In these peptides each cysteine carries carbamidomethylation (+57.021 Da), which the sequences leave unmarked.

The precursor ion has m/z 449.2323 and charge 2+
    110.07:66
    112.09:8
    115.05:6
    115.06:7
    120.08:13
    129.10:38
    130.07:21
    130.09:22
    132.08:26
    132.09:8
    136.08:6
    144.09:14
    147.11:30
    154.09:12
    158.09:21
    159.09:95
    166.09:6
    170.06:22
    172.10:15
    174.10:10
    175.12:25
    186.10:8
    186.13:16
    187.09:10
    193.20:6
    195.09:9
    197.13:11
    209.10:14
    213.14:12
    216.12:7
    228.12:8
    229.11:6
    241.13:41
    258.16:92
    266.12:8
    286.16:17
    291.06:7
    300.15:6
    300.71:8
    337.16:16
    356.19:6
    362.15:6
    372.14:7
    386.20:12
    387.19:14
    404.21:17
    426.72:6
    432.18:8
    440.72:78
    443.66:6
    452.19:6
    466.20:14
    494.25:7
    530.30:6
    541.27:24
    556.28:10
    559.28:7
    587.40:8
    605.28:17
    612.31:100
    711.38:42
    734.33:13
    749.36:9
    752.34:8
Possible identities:
- WVAHQEK - 0.99
PTMs: none
Formula: C41H60N12O11
Calculated monoisotopic mass: 896.4505 Da
Matched intensity: 62%
Cleavages seen: 5 of 6
Protein match: Multiple epidermal growth factor-like domains protein 8 (MEGF8, Q7Z7M0)
Location: 772-778
Residues the ladder does not order: Q5-E6
Fragment ions: 147.11 -> y1, 404.21 -> y3, 541.27 -> y4, 612.31 -> y5, 711.38 -> y6, 356.19 -> y6(2+), 286.16 -> b2, 494.25 -> b4, 129.10 -> y1-H2O, 130.09 -> y1-NH3, 386.20 -> y3-H2O, 387.19 -> y3-NH3, 605.28 -> b5-NH3, 734.33 -> b6-NH3, 258.16 -> a2, 440.72 -> prec-NH3(2+), 209.10 -> int AH, 266.12 -> int HQ, 337.16 -> int AHQ, 466.20 -> int AHQE, 110.07 -> imm H, 159.09 -> imm W

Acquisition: Sample from Homo sapiens. The sample: material: blood plasma. Protease for the digest: trypsin. For these spectra the fragmentation method was HCD.